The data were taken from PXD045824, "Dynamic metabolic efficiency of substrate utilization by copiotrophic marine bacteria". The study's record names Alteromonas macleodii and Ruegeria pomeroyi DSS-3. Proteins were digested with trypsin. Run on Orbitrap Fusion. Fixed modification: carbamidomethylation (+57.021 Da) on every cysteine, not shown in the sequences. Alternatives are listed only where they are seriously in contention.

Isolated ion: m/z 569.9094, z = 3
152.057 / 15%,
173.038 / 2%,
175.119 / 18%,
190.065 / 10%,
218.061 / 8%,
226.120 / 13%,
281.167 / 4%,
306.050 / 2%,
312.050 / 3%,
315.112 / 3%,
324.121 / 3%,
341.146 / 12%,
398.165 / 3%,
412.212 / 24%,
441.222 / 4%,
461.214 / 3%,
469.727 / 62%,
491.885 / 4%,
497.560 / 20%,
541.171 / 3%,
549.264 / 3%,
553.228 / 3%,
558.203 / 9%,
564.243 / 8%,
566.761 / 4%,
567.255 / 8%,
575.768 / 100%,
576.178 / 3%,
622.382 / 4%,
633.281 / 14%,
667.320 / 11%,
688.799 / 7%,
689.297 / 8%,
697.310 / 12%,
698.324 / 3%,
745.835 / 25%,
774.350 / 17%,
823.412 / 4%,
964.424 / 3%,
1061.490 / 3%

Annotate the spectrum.
175.12 y1 +R
441.22 y3 +HE
667.32 y5 +PE
823.41 y6 +R
412.21 y6++
469.73 y7++ +D
575.77 y9++ +PD
633.28 y10++ +D
697.31 y11++ +Q
745.84 y12++ +P
497.56 y12+++
774.35 y13++ +G
218.06 b2 +CG
315.11 b3 +P
558.20 b5 +QD
461.21 y7-NH3++
566.76 y9-H2O++
567.26 y9-NH3++
688.80 y11-NH3++
541.17 b5-NH3
190.07 a2
564.24 precursor-NH3+++
226.12 internal-PQ
341.15 internal-PQD
553.23 internal-PQDPD
689.30 y11-NH3++ iso1

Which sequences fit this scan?
CGPQDPDDRPEHER [99%]